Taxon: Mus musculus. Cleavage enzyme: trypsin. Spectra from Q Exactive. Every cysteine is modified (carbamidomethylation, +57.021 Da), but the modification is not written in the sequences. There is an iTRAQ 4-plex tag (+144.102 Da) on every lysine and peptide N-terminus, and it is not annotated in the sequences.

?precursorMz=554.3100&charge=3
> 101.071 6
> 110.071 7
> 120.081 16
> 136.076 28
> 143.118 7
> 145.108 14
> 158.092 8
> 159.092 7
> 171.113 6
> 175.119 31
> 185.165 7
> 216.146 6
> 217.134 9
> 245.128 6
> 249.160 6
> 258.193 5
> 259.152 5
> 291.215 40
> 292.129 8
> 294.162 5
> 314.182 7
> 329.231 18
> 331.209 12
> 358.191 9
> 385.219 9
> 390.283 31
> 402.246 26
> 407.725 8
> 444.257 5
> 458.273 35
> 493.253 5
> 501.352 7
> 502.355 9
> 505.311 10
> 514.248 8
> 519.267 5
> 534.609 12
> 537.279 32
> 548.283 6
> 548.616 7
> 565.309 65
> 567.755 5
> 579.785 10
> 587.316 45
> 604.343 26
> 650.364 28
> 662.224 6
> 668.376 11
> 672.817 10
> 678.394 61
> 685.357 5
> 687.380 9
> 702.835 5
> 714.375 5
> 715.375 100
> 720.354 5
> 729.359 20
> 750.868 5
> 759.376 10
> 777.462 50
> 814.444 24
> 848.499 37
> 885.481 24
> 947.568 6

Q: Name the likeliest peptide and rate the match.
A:
1. YTQIPFVYDVK	near certain

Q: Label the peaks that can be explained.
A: 291.215 y1; 390.283 y2; 505.311 y3; 668.376 y4; 537.279 b3; 650.364 b4; 519.267 b3-H2O; 101.071 imm Q; 120.081 imm F; 136.076 imm Y; 145.108 intact tag